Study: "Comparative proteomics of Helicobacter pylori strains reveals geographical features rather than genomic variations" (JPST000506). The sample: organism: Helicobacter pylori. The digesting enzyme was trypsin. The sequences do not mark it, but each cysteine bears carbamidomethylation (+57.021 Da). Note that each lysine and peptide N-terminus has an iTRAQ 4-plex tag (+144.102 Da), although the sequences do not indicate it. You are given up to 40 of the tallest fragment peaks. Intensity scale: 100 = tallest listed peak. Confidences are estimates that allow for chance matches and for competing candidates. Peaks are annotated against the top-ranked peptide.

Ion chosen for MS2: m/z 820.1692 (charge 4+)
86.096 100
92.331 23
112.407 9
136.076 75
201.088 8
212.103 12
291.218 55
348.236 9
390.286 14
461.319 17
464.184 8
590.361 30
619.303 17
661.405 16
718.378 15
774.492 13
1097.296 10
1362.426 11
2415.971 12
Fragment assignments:
291.218,y1
390.286,y2
461.319,y3
590.361,y4
661.405,y5
774.492,y6
619.303,b5
718.378,b6
201.088,internal AE
212.103,internal PN
86.096,immonium L/I
136.076,immonium Y
Interpretation: GMNTAVGDEGGYAPNLGSNAEALAVIAEAVK (very likely, 90%)
Cleavages seen: 8 of 30
Observed mass: 3276.648 Da